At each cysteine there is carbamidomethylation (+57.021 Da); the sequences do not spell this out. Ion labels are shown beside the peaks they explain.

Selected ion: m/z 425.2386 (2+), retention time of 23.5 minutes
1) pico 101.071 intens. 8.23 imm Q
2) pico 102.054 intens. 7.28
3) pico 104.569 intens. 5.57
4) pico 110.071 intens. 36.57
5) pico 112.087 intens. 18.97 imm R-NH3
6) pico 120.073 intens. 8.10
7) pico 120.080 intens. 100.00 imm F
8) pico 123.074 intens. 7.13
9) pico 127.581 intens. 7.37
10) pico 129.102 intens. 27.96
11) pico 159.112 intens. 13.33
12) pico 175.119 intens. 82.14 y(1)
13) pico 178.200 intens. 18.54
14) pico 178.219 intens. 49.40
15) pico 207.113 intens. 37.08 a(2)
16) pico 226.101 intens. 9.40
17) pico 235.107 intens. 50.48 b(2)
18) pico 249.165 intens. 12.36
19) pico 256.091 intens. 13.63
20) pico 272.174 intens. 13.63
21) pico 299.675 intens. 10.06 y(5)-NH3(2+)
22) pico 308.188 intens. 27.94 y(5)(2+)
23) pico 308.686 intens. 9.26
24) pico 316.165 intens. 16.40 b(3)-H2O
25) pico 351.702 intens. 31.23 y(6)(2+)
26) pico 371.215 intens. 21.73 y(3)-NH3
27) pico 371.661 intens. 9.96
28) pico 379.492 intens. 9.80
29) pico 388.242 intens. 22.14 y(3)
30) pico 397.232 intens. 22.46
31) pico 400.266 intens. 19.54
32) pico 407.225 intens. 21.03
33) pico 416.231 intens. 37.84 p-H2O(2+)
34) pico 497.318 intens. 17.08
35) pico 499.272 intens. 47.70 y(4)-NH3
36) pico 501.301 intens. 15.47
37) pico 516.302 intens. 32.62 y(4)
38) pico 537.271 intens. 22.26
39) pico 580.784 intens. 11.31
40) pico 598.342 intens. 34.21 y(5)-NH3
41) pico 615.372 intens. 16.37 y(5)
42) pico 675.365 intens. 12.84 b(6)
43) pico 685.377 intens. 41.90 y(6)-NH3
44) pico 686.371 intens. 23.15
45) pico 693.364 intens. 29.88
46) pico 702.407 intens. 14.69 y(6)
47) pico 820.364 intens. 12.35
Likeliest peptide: FSVQGRR
ID confidence: 98%
PTMs: none | Molecular formula: C36H60N14O10 | Calculated mass: 848.4617 Da | Precursor error: +1.1 ppm | Explained intensity: 59% | Neutral mass: 848.463 Da | Residues the ladder does not order: G5-R6

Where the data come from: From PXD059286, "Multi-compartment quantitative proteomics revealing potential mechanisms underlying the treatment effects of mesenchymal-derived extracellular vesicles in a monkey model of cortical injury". The biological material was derived from Macaca mulatta. Conditions of this sample: material: depleted plasma; health: cortical injury of primary motor cortex; time: 14 days after injury (before second infusion). The protease here was trypsin. Spectra from Orbitrap Fusion Lumos, fragmentation method HCD.